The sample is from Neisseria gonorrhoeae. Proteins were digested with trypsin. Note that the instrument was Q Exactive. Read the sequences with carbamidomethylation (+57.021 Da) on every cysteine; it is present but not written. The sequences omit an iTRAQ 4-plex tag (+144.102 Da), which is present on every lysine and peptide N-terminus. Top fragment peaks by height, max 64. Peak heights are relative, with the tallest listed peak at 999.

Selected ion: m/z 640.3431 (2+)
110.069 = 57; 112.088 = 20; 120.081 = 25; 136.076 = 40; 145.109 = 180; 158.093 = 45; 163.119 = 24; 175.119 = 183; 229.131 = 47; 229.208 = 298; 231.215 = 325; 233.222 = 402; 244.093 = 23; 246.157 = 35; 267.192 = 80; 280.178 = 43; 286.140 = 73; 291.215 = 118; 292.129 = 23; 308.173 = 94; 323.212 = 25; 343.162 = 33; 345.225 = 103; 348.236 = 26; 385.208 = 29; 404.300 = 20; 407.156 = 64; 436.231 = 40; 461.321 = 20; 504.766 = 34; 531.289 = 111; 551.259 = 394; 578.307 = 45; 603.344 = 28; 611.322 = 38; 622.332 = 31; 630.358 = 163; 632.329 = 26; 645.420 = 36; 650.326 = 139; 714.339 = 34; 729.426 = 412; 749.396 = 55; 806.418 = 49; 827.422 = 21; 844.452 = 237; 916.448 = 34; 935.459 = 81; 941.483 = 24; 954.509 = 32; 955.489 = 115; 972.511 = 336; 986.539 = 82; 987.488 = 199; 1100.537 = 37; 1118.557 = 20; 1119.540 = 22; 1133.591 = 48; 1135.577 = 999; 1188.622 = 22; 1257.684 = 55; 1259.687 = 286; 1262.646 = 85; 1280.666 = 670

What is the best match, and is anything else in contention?
YQDVVGEVAR
Confidence: 99%

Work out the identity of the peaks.
imm. R-NH3 (112.09), imm. Y (136.08), intact tag (145.11), y1-NH3 (158.09), y1 (175.12), y2-NH3 (229.13), y2 (246.16), a1 (280.18), VGE internal (286.14), b1 (308.17), QDV internal (343.16), y3 (345.23), VVGE internal (385.21), b2 (436.23), y5 (531.29), b3 (551.26), a4 (622.33), y6 (630.36), b4 (650.33), y7 (729.43), b5 (749.40), b6 (806.42), y8-NH3 (827.42), y8 (844.45), b7 (935.46), y9-H2O (954.51), y9-NH3 (955.49), y9 (972.51)

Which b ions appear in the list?
b1, b2, b3, b4, b5, b6 and b7.

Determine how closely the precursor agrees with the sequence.
With a calculated m/z of 640.3418, the error comes to +2.1 ppm.